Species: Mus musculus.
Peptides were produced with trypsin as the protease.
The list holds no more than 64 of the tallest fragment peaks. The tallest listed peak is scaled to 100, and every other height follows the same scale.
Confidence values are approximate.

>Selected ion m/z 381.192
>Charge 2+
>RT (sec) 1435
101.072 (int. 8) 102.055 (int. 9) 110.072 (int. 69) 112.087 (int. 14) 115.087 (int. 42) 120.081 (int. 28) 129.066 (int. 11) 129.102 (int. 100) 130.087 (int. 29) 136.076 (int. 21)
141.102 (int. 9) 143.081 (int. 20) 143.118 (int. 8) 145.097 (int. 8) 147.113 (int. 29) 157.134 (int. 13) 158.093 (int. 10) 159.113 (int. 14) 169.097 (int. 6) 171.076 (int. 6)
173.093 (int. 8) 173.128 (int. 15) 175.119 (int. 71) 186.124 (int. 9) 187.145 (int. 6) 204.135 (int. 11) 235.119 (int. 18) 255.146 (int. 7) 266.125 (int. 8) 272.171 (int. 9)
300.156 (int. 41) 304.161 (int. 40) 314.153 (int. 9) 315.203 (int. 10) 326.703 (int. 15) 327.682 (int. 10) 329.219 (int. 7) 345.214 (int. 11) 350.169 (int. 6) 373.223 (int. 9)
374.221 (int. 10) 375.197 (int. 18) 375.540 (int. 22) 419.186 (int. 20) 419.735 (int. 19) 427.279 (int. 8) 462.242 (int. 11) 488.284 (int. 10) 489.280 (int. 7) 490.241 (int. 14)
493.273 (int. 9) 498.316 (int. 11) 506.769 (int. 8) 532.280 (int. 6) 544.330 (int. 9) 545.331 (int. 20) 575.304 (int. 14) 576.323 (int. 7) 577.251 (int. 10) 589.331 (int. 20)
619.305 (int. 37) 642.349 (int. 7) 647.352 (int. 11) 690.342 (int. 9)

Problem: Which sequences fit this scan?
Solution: AASLDER
Posterior probability: 99%
Alternatives: -

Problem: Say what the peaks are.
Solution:
- y1, 175.119
- y2, 304.161
- y3, 419.186
- y5, 619.305
- y6, 690.342
- b2, 143.081
- y1-NH3, 158.093
- a2, 115.087
- imm(E), 102.055
- imm(R-NH3), 112.087

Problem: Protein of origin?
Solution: Striated muscle-specific serine/threonine-protein kinase (Speg, Q62407), residues 479 to 485; it is shared, with other genes numbering 1.

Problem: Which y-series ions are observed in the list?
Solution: y1, y2, y3, y5 and y6.

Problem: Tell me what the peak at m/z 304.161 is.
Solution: The signal at m/z 304.161 corresponds to y2, namely the last 2 residues (ER), charge 1+.